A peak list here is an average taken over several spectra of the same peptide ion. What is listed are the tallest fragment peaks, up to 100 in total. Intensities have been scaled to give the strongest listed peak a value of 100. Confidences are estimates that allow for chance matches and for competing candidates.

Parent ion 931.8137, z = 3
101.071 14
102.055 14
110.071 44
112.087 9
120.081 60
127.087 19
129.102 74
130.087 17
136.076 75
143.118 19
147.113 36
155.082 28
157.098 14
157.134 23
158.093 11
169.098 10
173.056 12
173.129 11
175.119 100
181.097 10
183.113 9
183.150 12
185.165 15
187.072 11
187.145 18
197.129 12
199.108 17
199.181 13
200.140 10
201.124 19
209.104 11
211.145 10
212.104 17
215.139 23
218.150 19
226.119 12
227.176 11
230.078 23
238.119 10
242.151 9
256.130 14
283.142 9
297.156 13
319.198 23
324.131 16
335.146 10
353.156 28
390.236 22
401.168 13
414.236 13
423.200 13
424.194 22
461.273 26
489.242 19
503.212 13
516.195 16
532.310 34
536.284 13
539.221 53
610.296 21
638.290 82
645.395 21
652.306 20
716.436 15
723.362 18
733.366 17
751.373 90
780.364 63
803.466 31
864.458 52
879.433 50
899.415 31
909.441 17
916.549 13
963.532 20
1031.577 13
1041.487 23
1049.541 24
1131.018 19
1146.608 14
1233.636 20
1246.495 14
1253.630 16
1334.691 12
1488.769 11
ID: SQHADVLIVN(deam)GGLGPTSDDLSALAAATAK (99%)
Mods: deamidation on N10; Molecular formula: C119H197N33O44; Explained intensity: 50%; Bonds covered: 22 of 28; Protein: NMN amidohydrolase-like protein YfaY (yfaY, P77808); Taxon: Escherichia coli
Peaks accounted for:
Imm-Q	101.071
Imm-H	110.071
y1-H2O	129.102
y1-NH3	130.087
y1	147.113
y2-H2O	200.140
y2-NH3	201.124
y2	218.150
int(N(deam)GG)	230.078
int(GPT-H2O)	238.119
int(GPT)	256.130
y3	319.198
int(HAD)	324.131
b3-H2O	335.146
b3	353.156
y4	390.236
int(PTSD)	401.168
int(HADV)	423.200
b4	424.194
y5	461.273
int(PTSDD)	516.195
y6	532.310
b5	539.221
a6	610.296
b6	638.290
y7	645.395
y8	716.436
b7-H2O	733.366
b7	751.373
y9	803.466
b8	864.458
y10	916.549
b9	963.532
y11	1031.577
y12	1146.608
y13	1233.636
y14	1334.691
y16	1488.769

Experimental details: The origin of the sample is Escherichia coli. Fragmentation mode: HCD.